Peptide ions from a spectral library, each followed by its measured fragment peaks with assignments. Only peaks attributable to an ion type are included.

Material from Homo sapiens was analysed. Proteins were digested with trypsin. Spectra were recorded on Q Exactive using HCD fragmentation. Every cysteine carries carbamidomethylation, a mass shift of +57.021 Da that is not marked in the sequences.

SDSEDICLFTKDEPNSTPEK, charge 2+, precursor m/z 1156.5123
<peaks>
	129.102	1857 y1-H2O
	130.086	451 y1-NH3
	147.113	1344 y1
	199.107	1263 internal-TP
	203.066	538 b2
	217.082	384 internal-SE
	227.102	2019 internal-EP
	244.130	592 internal-KD
	246.126	365 internal-IC-CO
	258.144	514 y2-H2O
	272.088	615 b3-H2O
	274.122	1306 internal-IC
	276.155	503 y2
	290.097	628 b3
	332.108	2140 internal-DSE
	355.198	529 y3-H2O
	358.159	369 internal-EDI
	373.208	10000 y3
	401.125	362 b4-H2O
	447.133	365 internal-DSED
	516.158	1502 b5-H2O
	534.167	3533 b5
	561.289	535 y5
	629.238	422 b6-H2O
	647.252	1278 b6
	772.383	2992 y7
	807.279	615 b7
	833.390	612 y14++
	889.922	633 y15++
	901.418	1393 y8
	920.363	471 b8
	1016.437	1279 y9
	1144.534	1094 y10
	1147.492	461 prec-H2O++
	1245.576	1693 y11
	1392.648	1808 y12
	1411.606	443 b12
</peaks>
Confidence: 0.99

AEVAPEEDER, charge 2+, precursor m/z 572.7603
<peaks>
	102.055	1592 imm. E
	143.118	961 internal-VA-CO
	158.092	350 y1-NH3
	171.113	816 internal-VA
	173.092	3638 a2
	175.119	2279 y1
	199.108	858 internal-PE-CO
	201.087	10000 b2
	227.104	402 internal-PE
	272.159	281 a3
	300.155	4053 b3
	304.161	5596 y2
	371.190	364 b4
	387.667	2815 y6++
	419.188	771 y3
	471.168	296 internal-PEED
	548.228	1090 y4
	677.273	1140 y5
	774.326	8936 y6
	845.363	3411 y7
	944.434	2241 y8
</peaks>
Confidence: 0.99

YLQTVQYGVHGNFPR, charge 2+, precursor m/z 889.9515
<peaks>
	101.071	7061 imm. Q
	110.071	2705 imm. H
	136.075	8408 imm. Y
	173.128	1042 internal-TV-CO
	175.118	1354 y1
	201.123	1599 internal-TV
	212.102	4233 internal-QT-H2O
	228.133	997 internal-VQ
	230.113	1913 internal-QT
	242.150	1429 internal-LQ
	249.159	6333 a2
	255.144	998 y2-NH3
	272.171	2642 y2
	277.154	3406 b2
	311.170	1345 internal-QTV-H2O
	329.181	1232 internal-QTV
	405.213	2930 b3
	419.241	851 y3
	488.249	3257 b4-H2O
	506.260	1840 b4
	579.276	1011 y10-NH3++
	587.319	1450 b5-H2O
	590.303	4954 y5
	727.359	5874 y6
	743.364	1783 y13-NH3++
	826.425	1187 y7
	883.450	8022 y8
	1046.513	7466 y9
	1157.544	2020 y10-NH3
	1174.570	10000 y10
	1273.635	3162 y11
	1374.685	4116 y12
	1502.735	990 y13
</peaks>
Confidence: 0.99

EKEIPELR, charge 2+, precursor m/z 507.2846
<peaks>
	102.055	902 a1
	158.092	270 y1-NH3
	175.119	1746 y1
	199.107	316 internal-PE-CO
	227.102	858 internal-PE
	240.133	3884 b2-H2O
	257.651	258 y4++
	258.144	736 b2
	271.177	426 y2-NH3
	288.202	3726 y2
	340.184	378 internal-EIP
	353.217	354 internal-KEI-H2O
	369.175	2515 b3-H2O
	371.227	237 internal-KEI
	387.186	1183 b3
	417.244	244 y3
	442.764	317 y7++
	482.259	721 b4-H2O
	497.270	1389 y4-NH3
	500.271	199 b4
	514.296	10000 y4
	627.379	2903 y5
	738.411	607 y6-H2O
	756.422	4854 y6
</peaks>
Confidence: 0.99

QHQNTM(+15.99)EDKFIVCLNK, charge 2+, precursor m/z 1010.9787
<peaks>
	101.071	1826 a1
	110.071	6649 imm. H
	120.080	2975 imm. F
	129.102	6672 y1-H2O
	147.112	1705 y1
	244.128	2433 y2-NH3
	248.113	6225 b2-H2O
	249.097	10000 b2-NH3
	261.155	5717 y2
	266.124	6179 b2
	374.237	2681 y3
	377.153	3861 b3-NH3
	388.161	1071 internal-CLN
	394.182	2636 b3
	534.269	9518 y4
	633.331	4019 y5
	746.422	966 y6
	893.484	1003 y7
	1001.976	3046 prec-H2O++
	1021.576	2028 y8
</peaks>
Confidence: 0.99

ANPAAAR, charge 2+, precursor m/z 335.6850
<peaks>
	112.087	301 imm. R-NH3
	115.087	706 internal-AA-CO
	141.102	2356 internal-PA-CO
	143.082	462 internal-AA
	158.092	1704 a2
	169.061	3704 b2-NH3
	169.097	1982 internal-PA
	175.119	3196 y1
	186.087	2175 b2
	212.102	124 internal-NP
	214.118	131 internal-AAA
	229.129	1047 y2-NH3
	240.134	1549 internal-PAA
	243.145	4985 y5++
	246.156	867 y2
	266.113	435 b3-NH3
	283.140	2107 b3
	300.165	661 y6++
	311.170	466 internal-PAAA
	317.193	3772 y3
	371.203	374 y4-NH3
	388.230	8179 y4
	468.259	925 y5-NH3
	485.283	10000 y5
</peaks>
Confidence: 0.99